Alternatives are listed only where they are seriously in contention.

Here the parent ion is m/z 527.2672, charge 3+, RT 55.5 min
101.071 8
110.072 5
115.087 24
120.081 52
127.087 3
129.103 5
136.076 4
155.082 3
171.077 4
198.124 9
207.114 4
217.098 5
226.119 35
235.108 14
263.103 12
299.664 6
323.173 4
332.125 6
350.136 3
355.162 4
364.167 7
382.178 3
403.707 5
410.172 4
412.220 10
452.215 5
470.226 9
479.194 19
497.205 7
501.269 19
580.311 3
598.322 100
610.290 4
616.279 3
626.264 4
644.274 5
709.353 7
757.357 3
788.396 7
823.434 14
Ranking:
* FDFSFLPQPPQEK - 99%
Mods: none
Error: +5.0 ppm
Explained intensity: 83%
Bonds covered: 7 of 12
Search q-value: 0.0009
Peak annotations: 598.32 (y5) | 120.08 (imm(F)) | 226.12 (internal PQ) | 501.27 (y4) | 479.19 (b4-H2O) | 823.43 (y7) | 235.11 (a2) | 263.10 (b2) | 412.22 (y7^2) | 198.12 (internal PQ-CO) | 101.07 (imm(Q)) | 709.35 (y6-NH3) | 497.21 (b4) | 299.66 (y5^2) | 332.13 (internal DFS-H2O) | 644.27 (b5) | 403.71 (y7-NH3^2) | 452.22 (internal PPQE) | 129.10 (y1-H2O) | 410.17 (b3) | 626.26 (b5-H2O) | 355.16 (internal PQE) | 323.17 (internal PQP) | 616.28 (a5) | 382.18 (a3) | 580.31 (y5-H2O) | 350.14 (internal DFS) | 757.36 (b6)

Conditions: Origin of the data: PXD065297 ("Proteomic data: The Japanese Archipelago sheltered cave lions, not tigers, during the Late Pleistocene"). Sample details: organism: Panthera leo; material: bone; setting: modern museum specimen; extract: ammonium bicarbonate extraction, trypsin digestion. Peptides were produced with trypsin as the protease. Instrument: Orbitrap Exploris 480 (fragmentation by HCD).